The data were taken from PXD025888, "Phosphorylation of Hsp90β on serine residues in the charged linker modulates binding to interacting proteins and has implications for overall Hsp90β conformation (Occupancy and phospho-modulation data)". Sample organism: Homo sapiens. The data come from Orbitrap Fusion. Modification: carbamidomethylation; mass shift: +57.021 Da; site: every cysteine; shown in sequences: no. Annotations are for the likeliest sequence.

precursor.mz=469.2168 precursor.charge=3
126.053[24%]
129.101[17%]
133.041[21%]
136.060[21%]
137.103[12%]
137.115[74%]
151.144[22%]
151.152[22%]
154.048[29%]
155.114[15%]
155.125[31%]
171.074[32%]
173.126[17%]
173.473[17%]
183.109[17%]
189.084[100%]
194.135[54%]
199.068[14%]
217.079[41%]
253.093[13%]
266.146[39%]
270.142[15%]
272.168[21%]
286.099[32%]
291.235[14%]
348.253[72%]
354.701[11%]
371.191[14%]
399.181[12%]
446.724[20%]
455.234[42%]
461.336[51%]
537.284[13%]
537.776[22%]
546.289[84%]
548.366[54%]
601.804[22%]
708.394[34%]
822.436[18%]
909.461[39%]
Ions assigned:
Imm-C(cam) 133.04
y1-H2O 137.12
y1 155.13
a2 189.08
GK(+8) internal 194.14
b2-H2O 199.07
b2 217.08
b3-H3PO4 286.10
y2 291.24
y3 348.25
y6²⁺ 354.70
b4-H3PO4 399.18
y8-NH3²⁺ 446.72
y8²⁺ 455.23
y4 461.34
y10-H3PO4²⁺ 546.29
y5 548.37
y6 708.39
y7 822.44
y8 909.46
Peptide: SES(ph)LSNCSIGK(+8)K(+8)
Conf.: high, 95%
Mods: phosphorylation on S3, a heavy SILAC label on K11 and a heavy SILAC label on K12
Molecular formula: C40[13C]12H93N12[15N]4O24PS
Monoisotopic mass: 1404.6291 Da
Precursor error: -0.4 ppm
Precursor neutral mass: 1404.629 Da
Order not fixed by the main ion series: S1-E2, S3-L4